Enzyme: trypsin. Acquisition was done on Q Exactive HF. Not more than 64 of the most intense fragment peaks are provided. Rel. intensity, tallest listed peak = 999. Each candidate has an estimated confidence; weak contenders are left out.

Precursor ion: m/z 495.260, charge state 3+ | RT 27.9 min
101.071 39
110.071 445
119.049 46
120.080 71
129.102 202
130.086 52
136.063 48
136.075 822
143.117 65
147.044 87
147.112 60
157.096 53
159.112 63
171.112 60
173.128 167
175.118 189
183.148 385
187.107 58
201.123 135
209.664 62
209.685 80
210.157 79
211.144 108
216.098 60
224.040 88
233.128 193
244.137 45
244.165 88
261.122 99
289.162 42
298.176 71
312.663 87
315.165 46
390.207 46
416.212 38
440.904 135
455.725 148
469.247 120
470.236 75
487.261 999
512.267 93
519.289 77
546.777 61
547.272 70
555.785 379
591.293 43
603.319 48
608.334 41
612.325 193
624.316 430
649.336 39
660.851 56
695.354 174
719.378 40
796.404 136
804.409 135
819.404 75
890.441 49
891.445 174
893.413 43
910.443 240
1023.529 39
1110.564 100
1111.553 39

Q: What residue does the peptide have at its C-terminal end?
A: Arginine, i.e. R.

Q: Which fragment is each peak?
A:
  110.07 H immonium
  136.08 Y immonium
  173.13 LS-CO internal
  175.12 y1+
  183.15 PL-CO internal
  201.12 LS internal
  211.14 PL internal
  216.10 NT internal
  233.13 a2+
  244.14 y4++
  261.12 b2+
  289.16 y2+
  298.18 PLS internal
  312.66 y5++
  315.17 SLN internal
  390.21 y3+
  416.21 SLNT internal
  440.90 y12+++
  455.73 y8++
  469.25 y4-H2O+
  470.24 y4-NH3+
  487.26 y4+
  512.27 y9++
  546.78 y10-H2O++
  547.27 y10-NH3++
  555.79 y10++
  603.32 y11-H2O++
  612.33 y11++
  624.32 y5+
  660.85 y12++
  695.35 y6+
  796.40 y7+
  893.41 y8-NH3+
  910.44 y8+
  1023.53 y9+
  1110.56 y10+

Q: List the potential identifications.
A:
- YPLSLNTAHPTNR: 0.99